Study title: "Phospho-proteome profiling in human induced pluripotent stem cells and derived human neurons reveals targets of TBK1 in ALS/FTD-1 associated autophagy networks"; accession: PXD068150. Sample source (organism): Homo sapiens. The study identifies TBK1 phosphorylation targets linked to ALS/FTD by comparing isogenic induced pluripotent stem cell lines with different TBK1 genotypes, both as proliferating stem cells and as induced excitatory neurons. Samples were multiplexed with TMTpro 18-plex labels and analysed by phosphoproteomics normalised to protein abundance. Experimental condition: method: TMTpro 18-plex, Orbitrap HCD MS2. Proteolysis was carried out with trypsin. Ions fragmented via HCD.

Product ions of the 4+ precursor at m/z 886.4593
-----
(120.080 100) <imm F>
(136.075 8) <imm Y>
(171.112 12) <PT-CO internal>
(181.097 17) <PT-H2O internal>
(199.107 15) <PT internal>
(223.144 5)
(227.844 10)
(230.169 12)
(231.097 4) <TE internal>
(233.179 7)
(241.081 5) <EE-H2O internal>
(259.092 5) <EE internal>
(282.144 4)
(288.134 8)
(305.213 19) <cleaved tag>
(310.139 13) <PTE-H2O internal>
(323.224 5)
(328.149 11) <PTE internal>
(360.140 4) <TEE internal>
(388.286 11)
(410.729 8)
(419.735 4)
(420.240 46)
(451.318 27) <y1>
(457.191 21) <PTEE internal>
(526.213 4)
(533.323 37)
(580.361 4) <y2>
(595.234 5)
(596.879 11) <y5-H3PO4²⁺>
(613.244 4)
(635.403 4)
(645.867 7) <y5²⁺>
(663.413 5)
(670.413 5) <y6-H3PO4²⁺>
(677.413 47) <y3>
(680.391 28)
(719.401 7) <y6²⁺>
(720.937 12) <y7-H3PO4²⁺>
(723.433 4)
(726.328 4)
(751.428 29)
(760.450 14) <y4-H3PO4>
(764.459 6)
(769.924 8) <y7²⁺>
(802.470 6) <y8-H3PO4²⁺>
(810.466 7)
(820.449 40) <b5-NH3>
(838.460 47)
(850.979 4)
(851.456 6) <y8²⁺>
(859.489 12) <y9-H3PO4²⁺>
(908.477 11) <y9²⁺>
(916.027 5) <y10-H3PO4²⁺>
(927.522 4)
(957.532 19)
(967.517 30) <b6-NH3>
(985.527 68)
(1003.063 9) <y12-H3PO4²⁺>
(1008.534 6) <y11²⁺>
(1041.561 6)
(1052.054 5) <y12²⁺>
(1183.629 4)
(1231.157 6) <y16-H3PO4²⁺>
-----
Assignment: [TMTpro]-NLFASFPTEESSINYTFK[TMTpro]T[Phospho]PEK[TMTpro]
ID confidence: firm, 99%
Other candidates: none close
PTMs: a TMTpro tag on the N-terminus, a TMTpro tag on K18, phosphorylation on T19 and a TMTpro tag on K22; Formula: C141[13C]21H248N29[15N]6O50P; Theoretical neutral mass: 3541.8204 Da; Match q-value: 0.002; Protein match: E3 SUMO-protein ligase RanBP2 (RANBP2, P49792); Residues: 2595-2616; Observed mass: 3541.808 Da; Residues whose order the peaks leave open: N1-E10, S12-I13, K18-T19